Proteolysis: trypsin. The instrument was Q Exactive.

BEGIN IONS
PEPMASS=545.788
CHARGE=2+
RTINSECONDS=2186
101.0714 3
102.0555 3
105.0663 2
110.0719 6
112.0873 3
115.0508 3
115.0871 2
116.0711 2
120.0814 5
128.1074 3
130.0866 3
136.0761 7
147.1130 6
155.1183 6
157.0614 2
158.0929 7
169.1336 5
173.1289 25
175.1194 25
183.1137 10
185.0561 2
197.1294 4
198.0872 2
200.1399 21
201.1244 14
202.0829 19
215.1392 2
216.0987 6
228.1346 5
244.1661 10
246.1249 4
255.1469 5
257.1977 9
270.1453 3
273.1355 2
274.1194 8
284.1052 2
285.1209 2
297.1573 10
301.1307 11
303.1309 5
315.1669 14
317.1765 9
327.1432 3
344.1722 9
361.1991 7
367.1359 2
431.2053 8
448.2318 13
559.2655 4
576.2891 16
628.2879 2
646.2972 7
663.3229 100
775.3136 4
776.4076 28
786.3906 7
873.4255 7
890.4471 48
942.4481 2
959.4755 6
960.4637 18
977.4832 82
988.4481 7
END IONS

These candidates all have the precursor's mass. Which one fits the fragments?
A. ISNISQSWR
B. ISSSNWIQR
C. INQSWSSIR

ISNISQSWR, choice A. Matching b and y ions: 10 for A, 4 for B and 3 for C.

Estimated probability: 99%
Fragment ions: y1 (175.12), y2 (361.20), y3 (448.23), y4 (576.29), y5 (663.32), y6 (776.41), y7 (890.45), y8 (977.48), b2 (201.12), b3 (315.17), y1-NH3 (158.09), y2-NH3 (344.17), y3-NH3 (431.21), y4-NH3 (559.27), y5-NH3 (646.30), y7-NH3 (873.43), y8-H2O (959.48), y8-NH3 (960.46), b2-H2O (183.11), b3-H2O (297.16), a2 (173.13), internal SQ-H2O (198.09), internal NI-CO (200.14), internal SN (202.08), internal SQ (216.10), internal NI (228.13), internal SW-CO (246.12), internal SW (274.12), internal SQS-H2O (285.12), internal SQS (303.13), Imm-Q (101.07), Imm-R-NH3 (112.09)